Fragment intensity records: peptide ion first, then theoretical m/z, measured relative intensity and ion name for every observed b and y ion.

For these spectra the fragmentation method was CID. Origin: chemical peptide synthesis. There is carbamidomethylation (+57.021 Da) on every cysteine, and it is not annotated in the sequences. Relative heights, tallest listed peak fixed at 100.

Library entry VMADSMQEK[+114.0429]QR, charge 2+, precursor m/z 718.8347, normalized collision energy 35
> 1262.550 12 <b10>
> 1206.553 33 <y9>
> 1135.516 24 <y8>
> 1134.492 16 <b9>
> 1020.489 44 <y7>
> 933.457 28 <y6>
> 892.354 12 <b8>
> 802.417 61 <y5>
> 763.311 10 <b7>
> 674.358 55 <y4>
> 669.300 33 <y10^2+>
> 635.253 13 <b6>
> 631.779 3 <b10^2+>
> 603.780 100 <y9^2+>
> 568.262 18 <y8^2+>
> 545.315 48 <y3>
> 510.748 18 <y7^2+>
> 504.212 7 <b5>
> 467.232 5 <y6^2+>
> 417.180 14 <b4>
> 401.712 2 <y5^2+>
> 303.178 19 <y2>
> 302.153 5 <b3>
> 231.116 9 <b2>

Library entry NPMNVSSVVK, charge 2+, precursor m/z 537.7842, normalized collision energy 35
> 960.518 2 <y9>
> 928.456 14 <b9>
> 863.466 27 <y8>
> 829.387 10 <b8>
> 732.425 84 <y7>
> 730.319 4 <b7>
> 643.287 6 <b6>
> 618.382 35 <y6>
> 556.255 16 <b5>
> 519.314 94 <y5>
> 480.763 100 <y9^2+>
> 457.186 18 <b4>
> 432.282 47 <y4>
> 345.250 8 <y3>
> 343.143 29 <b3>
> 309.695 22 <y6^2+>
> 260.160 2 <y5^2+>
> 246.181 31 <y2>
> 212.103 10 <b2>

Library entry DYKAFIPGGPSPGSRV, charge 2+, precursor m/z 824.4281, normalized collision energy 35
> 1241.664 10 <y13>
> 1170.627 11 <y12>
> 1133.563 2 <b11>
> 1023.558 14 <y11>
> 949.478 1 <b9>
> 910.474 100 <y10>
> 892.456 2 <b8>
> 813.421 1 <y9>
> 766.915 17 <y15^2+>
> 765.889 4 <b15^2+>
> 756.400 3 <y8>
> 738.382 38 <b6>
> 699.378 2 <y7>
> 685.383 9 <y14^2+>
> 625.298 7 <b5>
> 515.294 3 <y5>
> 478.230 4 <b4>

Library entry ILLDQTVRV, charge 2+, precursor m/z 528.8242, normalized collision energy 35
> 943.557 6 <y8>
> 939.562 5 <b8>
> 830.473 100 <y7>
> 783.461 8 <b7>
> 717.389 38 <y6>
> 684.393 3 <b6>
> 602.362 15 <y5>
> 583.345 5 <b5>
> 474.303 13 <y4>
> 472.282 9 <y8^2+>
> 470.285 93 <b8^2+>
> 455.286 19 <b4>
> 415.740 24 <y7^2+>
> 373.256 8 <y3>
> 359.198 4 <y6^2+>
> 340.259 11 <b3>
> 301.685 1 <y5^2+>
> 274.187 17 <y2>
> 227.175 47 <b2>

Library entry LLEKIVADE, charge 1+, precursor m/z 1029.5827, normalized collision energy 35
> 916.499 9 <y8>
> 882.529 100 <b8>
> 803.415 14 <y7>
> 767.503 87 <b7>
> 696.465 76 <b6>
> 674.372 14 <y6>
> 597.397 56 <b5>
> 546.277 1 <y5>
> 484.313 14 <b4>
> 356.218 2 <b3>

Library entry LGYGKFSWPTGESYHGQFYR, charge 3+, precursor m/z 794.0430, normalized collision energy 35
> 1573.732 4 <b14>
> 1441.650 11 <y12>
> 1410.669 2 <b13>
> 1344.597 4 <y11>
> 1323.637 6 <b12>
> 1243.549 8 <y10>
> 1194.594 2 <b11>
> 1186.528 3 <y9>
> 1137.573 4 <b10>
> 1134.019 4 <y19^2+>
> 1105.508 8 <y18^2+>
> 1103.505 10 <b19^2+>
> 1057.485 14 <y8>
> 1036.525 2 <b9>
> 1023.977 22 <y17^2+>
> 995.466 15 <y16^2+>
> 970.453 13 <y7>
> 948.439 3 <b17^2+>
> 939.472 34 <b8>
> 931.418 74 <y15^2+>
> 884.410 5 <b16^2+>
> 857.884 32 <y14^2+>
> 855.899 19 <b15^2+>
> 814.368 23 <y13^2+>
> 807.390 29 <y6>
> 787.370 7 <b14^2+>
> 753.393 10 <b7>
> 721.328 100 <y12^2+>
> 672.802 8 <y11^2+>
> 670.331 47 <y5>
> 666.361 9 <b6>
> 662.322 2 <b12^2+>
> 622.278 14 <y10^2+>
> 613.309 8 <y4>
> 597.801 2 <b11^2+>
> 593.767 2 <y9^2+>
> 529.246 12 <y8^2+>
> 519.293 9 <b5>
> 518.766 2 <b9^2+>
> 485.730 2 <y7^2+>
> 485.251 11 <y3>
> 470.240 2 <b8^2+>
> 404.198 15 <y6^2+>
> 391.198 4 <b4>
> 338.182 3 <y2>
> 334.176 3 <b3>
> 333.684 1 <b6^2+>

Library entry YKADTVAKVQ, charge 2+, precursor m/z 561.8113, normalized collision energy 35
> 976.546 27 <b9>
> 959.552 5 <y9>
> 877.478 17 <b8>
> 831.457 100 <y8>
> 760.420 31 <y7>
> 749.383 10 <b7>
> 678.346 16 <b6>
> 645.393 27 <y6>
> 579.277 4 <b5>
> 544.345 35 <y5>
> 488.777 14 <b9^2+>
> 480.280 30 <y9^2+>
> 478.230 20 <b4>
> 445.277 24 <y4>
> 439.243 11 <b8^2+>
> 416.232 4 <y8^2+>
> 375.195 2 <b7^2+>
> 374.240 13 <y3>
> 363.203 11 <b3>
> 292.166 30 <b2>
> 246.145 10 <y2>